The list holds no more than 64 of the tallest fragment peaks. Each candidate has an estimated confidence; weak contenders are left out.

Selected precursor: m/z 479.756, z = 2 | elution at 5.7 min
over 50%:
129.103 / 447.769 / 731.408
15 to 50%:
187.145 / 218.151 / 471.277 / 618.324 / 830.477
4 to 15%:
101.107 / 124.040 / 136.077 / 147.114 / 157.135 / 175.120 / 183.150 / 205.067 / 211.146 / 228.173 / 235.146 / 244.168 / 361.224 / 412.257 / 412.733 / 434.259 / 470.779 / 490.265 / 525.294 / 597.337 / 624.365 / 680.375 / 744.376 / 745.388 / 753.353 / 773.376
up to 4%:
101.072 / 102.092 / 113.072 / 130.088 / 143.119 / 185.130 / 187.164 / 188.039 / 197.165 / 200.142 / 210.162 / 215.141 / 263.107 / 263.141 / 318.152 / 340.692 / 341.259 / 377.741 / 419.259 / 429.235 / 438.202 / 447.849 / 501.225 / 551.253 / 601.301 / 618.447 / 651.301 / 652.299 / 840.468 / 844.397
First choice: TLM(+15.99)GQPAPK - 90%
Chemical formula: C41H71N11O13S
Share of listed intensity explained: 24%
Bonds covered: 6 of 8
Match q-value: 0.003
From protein: Indolepyruvate oxidoreductase subunit IorA (DEACI_1777, A0A8S0WN83)
Organism: Acididesulfobacillus acetoxydans
Order taken from the database: G4-Q5, P6-A7
Ion assignments:
101.072 imm. Q
101.107 imm. K
129.103 y(1)-H2O
130.088 y(1)-NH3
147.114 y(1)
187.145 a(2)
215.141 b(2)
244.168 y(2)
412.257 y(4)
429.235 y(8)^2+
597.337 y(6)
680.375 y(7)-CH4SO
744.376 y(7)
Probable second peptide in the scan: KVIQESVR (2+), giving y(1) 175.120, b(2) 228.173, b(3) 341.259, y(3) 361.224, y(4) 490.265, y(5) 618.324, y(6) 731.408, y(7) 830.477

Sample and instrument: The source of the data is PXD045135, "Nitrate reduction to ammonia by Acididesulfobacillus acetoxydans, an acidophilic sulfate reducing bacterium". Sampled organism(s): Acididesulfobacillus acetoxydans. Digest: trypsin. Measured on Orbitrap Exploris 480 (HCD).